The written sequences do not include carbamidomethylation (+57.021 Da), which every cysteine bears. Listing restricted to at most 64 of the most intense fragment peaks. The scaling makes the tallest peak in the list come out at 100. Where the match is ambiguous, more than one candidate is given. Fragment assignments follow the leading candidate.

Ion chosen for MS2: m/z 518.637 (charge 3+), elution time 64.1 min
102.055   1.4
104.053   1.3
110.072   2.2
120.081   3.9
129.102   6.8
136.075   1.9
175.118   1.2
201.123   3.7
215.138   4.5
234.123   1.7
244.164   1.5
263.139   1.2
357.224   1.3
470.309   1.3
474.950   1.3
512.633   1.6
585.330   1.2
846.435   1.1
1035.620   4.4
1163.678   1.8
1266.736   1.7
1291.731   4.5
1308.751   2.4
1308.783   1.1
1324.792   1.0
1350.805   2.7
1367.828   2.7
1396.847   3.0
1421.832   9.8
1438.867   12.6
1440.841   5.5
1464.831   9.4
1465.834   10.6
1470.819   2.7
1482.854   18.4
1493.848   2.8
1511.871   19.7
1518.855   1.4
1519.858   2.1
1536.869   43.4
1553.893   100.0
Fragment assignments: 1438.867 y12, 1308.751 b11, 1464.831 b12 +R, 1421.832 y12-NH3, 1291.731 b11-NH3, 201.123 a2, 512.633 parent-H2O³⁺, 1553.893 parent, 102.055 immonium E, 1465.834 b12 M+1
ID: DIQLARRIRGERA (probable, 90%)
PTMs: none | Elemental formula: C64H116N26O19 | Calculated monoisotopic mass: 1552.8910 Da | Intensity explained: 52% | Backbone bonds with an ion: 3 of 12 | Measured neutral mass: 1552.889 Da | Order taken from the database: I2-E11

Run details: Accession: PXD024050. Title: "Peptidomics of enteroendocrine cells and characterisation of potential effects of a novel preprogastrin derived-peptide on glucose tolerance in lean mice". Taxonomy: Mus musculus. The samples were not digested with a protease. Tandem mass spectra were obtained on Q Exactive.